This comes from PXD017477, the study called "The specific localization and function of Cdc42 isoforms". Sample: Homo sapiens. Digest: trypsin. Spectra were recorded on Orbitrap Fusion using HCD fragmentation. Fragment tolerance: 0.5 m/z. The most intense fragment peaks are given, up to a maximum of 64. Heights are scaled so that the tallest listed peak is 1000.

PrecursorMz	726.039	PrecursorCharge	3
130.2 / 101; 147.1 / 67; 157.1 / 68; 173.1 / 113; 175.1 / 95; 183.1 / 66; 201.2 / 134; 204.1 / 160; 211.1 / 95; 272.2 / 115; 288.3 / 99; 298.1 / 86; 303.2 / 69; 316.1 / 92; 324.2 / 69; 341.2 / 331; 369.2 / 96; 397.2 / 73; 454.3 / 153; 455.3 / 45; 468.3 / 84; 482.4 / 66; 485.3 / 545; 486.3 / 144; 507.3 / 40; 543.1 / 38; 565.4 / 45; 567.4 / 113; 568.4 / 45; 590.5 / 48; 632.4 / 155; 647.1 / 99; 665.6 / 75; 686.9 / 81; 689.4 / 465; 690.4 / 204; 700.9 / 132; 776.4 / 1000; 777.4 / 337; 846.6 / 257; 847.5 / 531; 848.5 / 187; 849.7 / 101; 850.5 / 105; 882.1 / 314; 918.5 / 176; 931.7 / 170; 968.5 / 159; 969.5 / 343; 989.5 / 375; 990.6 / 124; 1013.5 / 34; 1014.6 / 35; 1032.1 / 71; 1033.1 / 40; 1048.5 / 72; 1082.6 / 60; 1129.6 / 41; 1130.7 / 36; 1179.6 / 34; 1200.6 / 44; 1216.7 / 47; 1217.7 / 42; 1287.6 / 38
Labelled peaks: 175.1: y(1), 288.3: y(2), 173.1: y(3)++, 776.4: y(6), 846.6: y(13)++, 1032.1: y(16)++, 485.3: b(4), 1287.6: b(10), 157.1: y(1)-H2O, 211.1: b(2)-H2O, 468.3: b(4)-NH3, 201.2: a(2), 486.3: b(4) M+1
Peptide: LDQKYEMHELLRQM[+15.9949]GIR, 50%; alternatively LDQKYEM[+15.9949]HELLRQMGIR, 45%
Positional isomers that this scan does not fully resolve.
Protein's organism: Homo sapiens